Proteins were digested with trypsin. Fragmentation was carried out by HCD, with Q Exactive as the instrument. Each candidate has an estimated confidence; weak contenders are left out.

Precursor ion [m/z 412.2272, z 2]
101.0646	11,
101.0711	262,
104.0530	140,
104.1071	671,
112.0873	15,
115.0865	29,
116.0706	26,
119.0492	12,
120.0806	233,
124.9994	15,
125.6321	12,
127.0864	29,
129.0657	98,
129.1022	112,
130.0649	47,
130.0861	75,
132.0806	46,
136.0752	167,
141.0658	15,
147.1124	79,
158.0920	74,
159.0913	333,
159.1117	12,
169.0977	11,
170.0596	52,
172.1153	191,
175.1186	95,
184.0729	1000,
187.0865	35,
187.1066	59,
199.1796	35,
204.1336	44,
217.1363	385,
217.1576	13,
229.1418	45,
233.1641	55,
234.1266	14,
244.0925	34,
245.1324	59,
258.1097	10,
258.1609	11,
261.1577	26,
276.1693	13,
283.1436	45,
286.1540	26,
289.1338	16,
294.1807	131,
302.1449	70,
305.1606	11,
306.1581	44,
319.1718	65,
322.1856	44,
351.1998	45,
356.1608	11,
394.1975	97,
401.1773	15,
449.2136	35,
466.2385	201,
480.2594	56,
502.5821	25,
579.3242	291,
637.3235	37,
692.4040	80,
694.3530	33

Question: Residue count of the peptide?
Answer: It contains 7 residues.

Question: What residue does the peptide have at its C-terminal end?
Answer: Arginine (R).

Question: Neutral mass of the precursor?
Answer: Neutral mass: 822.440 Da; formula: (m/z − 1.00728) × 2.

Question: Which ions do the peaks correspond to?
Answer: y1 +R (175.1186) | y3 +SG (319.1718) | y4 +F (466.2385) | y5 +L (579.3242) | y6 +L (692.4040) | b2 +ML (245.1324) | y1-NH3 (158.0920) | y3-NH3 (302.1449) | y4-NH3 (449.2136) | a2 (217.1363) | immonium M (104.0530) | immonium R-NH3 (112.0873) | immonium F (120.0806)

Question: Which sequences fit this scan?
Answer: MLLFSGR
Confidence: firm, 99%

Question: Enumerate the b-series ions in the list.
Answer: b2.

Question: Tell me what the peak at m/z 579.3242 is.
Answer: m/z 579.3242 is y5: the last 5 residues (LFSGR), charge 1+.

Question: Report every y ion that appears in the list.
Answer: y1, y3, y4, y5 and y6.

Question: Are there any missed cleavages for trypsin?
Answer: Missed sites: 0.